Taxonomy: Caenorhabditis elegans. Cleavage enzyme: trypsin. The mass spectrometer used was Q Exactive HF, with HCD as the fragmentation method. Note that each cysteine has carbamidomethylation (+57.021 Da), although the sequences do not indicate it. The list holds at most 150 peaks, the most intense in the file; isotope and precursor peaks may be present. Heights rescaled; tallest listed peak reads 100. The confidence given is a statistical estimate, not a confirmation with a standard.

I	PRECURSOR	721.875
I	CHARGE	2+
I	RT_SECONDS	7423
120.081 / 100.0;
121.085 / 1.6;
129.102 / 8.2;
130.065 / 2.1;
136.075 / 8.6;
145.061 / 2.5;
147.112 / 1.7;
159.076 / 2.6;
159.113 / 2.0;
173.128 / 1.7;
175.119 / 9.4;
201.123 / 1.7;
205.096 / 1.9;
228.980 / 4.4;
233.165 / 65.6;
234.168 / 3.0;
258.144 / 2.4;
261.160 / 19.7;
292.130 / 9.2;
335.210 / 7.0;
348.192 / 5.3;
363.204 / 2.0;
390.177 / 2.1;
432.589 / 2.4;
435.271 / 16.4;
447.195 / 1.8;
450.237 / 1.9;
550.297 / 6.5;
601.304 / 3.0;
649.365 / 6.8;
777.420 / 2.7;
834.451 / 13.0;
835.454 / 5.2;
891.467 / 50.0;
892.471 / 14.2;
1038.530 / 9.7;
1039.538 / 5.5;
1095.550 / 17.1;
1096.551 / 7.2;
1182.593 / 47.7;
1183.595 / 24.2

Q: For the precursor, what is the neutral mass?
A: Neutral mass = 2 × (m/z − 1.00728) = 1441.735 Da.

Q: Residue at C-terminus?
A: It is arginine (R).

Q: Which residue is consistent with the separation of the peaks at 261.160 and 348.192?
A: The residue matching the gap of 87.032 is serine (S), residue mass 87.032.

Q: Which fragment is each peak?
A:
y1: 175.119
y3: 435.271
y4: 550.297
y5: 649.365
y6: 777.420
y7: 834.451
y8: 891.467
y9: 1038.530
y10: 1095.550
y11: 1182.593
b2: 261.160
b3: 348.192
a2: 233.165
int(SG): 145.061
int(LS-CO): 173.128
int(LS): 201.123
int(GF): 205.096
int(LSG): 258.144
int(SGF): 292.130
int(FGGQ): 390.177
Imm-F: 120.081
Imm-F isotope: 121.085
a2 isotope: 234.168
y7 isotope: 835.454
y8 isotope: 892.471
y9 isotope: 1039.538
y10 isotope: 1096.551
y11 isotope: 1183.595

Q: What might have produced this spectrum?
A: FLSGFGGQVDFIR - 99%

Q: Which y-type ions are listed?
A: y1, y3, y4, y5, y6, y7, y8, y9, y10 and y11.

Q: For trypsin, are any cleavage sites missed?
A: No site was missed.